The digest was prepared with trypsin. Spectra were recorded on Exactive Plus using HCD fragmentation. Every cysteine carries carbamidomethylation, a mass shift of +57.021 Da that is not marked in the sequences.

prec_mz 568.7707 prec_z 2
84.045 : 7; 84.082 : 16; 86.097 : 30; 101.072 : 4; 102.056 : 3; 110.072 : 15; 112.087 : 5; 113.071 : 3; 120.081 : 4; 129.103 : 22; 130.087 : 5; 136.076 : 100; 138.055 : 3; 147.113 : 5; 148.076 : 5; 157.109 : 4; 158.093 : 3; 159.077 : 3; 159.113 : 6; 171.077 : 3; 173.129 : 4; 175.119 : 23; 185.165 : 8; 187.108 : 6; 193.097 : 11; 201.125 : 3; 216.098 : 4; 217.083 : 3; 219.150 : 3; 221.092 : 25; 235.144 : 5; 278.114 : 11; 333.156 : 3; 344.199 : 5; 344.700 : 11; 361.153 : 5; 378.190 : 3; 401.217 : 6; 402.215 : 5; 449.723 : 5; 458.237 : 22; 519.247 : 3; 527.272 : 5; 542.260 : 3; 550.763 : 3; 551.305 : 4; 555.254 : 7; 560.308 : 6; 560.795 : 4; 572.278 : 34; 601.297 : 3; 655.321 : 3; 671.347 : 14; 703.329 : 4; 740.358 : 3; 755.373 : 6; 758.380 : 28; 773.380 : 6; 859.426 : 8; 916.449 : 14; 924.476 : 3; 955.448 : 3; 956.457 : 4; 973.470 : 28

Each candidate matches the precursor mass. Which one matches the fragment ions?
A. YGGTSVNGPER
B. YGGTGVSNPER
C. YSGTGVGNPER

A = YGGTSVNGPER. Matched b and y ions by option: 11 for A, 8 for B and 5 for C.

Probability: 0.99
Labelled peaks: 84.045 is imm E-H2O, 102.056 is imm E, 112.087 is imm R-NH3, 136.076 is imm Y, 157.109 is y1-H2O, 158.093 is y1-NH3, 159.077 is internal GT, 159.113 is internal SV-CO, 175.119 is y1, 187.108 is internal SV, 193.097 is a2, 216.098 is internal GGT, 221.092 is b2, 278.114 is b3, 361.153 is b4-H2O, 401.217 is y3, 449.723 is y9-H2O²⁺, 458.237 is y4, 555.254 is y5-NH3, 572.278 is y5, 671.347 is y6, 758.380 is y7, 859.426 is y8, 916.449 is y9, 973.470 is y10